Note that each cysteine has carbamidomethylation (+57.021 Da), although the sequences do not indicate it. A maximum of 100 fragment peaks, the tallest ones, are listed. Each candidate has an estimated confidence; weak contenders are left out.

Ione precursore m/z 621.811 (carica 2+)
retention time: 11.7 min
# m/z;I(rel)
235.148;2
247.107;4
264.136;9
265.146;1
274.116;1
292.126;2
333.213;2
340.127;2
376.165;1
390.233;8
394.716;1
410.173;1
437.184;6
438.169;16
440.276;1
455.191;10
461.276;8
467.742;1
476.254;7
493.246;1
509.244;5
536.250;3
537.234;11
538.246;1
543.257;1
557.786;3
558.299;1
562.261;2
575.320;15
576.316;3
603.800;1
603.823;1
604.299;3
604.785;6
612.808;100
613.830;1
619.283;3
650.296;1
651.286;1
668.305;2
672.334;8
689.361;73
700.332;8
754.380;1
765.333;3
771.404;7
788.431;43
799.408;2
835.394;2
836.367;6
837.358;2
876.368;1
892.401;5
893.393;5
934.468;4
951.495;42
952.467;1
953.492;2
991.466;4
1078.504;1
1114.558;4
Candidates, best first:
* QYYVNNAGVSK 0.99
Chemical formula: C55H83N15O18; Intensity explained: 87%; Cleavages seen: 8 of 10; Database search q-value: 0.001; Precursor neutral mass: 1241.607 Da; Residues the ladder does not order: V9-K11
Peaks accounted for: 333.213: y3 | 390.233: y4 | 461.276: y5 | 575.320: y6 | 689.361: y7 | 788.431: y8 | 394.716: y8^2 | 951.495: y9 | 476.254: y9^2 | 1114.558: y10 | 557.786: y10^2 | 292.126: b2 | 455.191: b3 | 668.305: b5 | 558.299: y6-NH3 | 672.334: y7-NH3 | 771.404: y8-NH3 | 934.468: y9-NH3 | 467.742: y9-NH3^2 | 274.116: b2-H2O | 437.184: b3-H2O | 438.169: b3-NH3 | 536.250: b4-H2O | 537.234: b4-NH3 | 650.296: b5-H2O | 651.286: b5-NH3 | 765.333: b6-NH3 | 836.367: b7-NH3 | 892.401: b8-H2O | 893.393: b8-NH3 | 991.466: b9-H2O | 1078.504: b10-H2O | 264.136: a2 | 612.808: precursor-H2O^2

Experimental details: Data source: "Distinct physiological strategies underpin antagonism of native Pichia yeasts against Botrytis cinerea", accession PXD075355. The study covers Pichia kudriavzevii and Pichia kluyveri. Digestion protease: trypsin. The data come from timsTOF Pro.